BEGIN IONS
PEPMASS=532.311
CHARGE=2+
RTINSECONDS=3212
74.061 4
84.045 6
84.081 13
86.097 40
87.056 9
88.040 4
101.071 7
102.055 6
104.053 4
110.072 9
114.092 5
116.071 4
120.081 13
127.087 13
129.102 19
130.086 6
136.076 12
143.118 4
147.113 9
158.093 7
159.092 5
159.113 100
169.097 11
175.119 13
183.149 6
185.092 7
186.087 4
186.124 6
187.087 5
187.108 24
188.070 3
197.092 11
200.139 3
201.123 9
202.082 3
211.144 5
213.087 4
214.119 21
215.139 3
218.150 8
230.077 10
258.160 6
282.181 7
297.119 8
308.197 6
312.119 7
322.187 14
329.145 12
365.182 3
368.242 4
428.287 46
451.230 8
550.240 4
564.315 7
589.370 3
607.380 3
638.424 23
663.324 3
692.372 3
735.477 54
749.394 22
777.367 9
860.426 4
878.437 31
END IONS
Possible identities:
1. VNDPPIPLAK: very strong
Intensity explained: 43%
Backbone bonds with an ion: 6 of 9
Measured neutral mass: 1062.607 Da
Order taken from the database: V1-N2, P5-I6, P7-L8
Ion assignments: {"735.477": "y7", "428.287": "y4", "86.097": "imm. L/I", "638.424": "y6", "214.119": "b2", "129.102": "y1-H2O", "84.081": "imm. K-NH3", "329.145": "b3", "197.092": "b2-NH3", "147.113": "y1", "87.056": "imm. N", "201.123": "y2-NH3", "218.150": "y2", "312.119": "b3-NH3", "282.181": "internal-PLA", "130.086": "y1-NH3", "186.124": "a2", "308.197": "internal-PPI", "88.040": "imm. D", "368.242": "y7(2+)", "200.139": "y2-H2O", "589.370": "internal-PPIPLA"}

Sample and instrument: Digestion was done with trypsin. Source instrument: Q Exactive.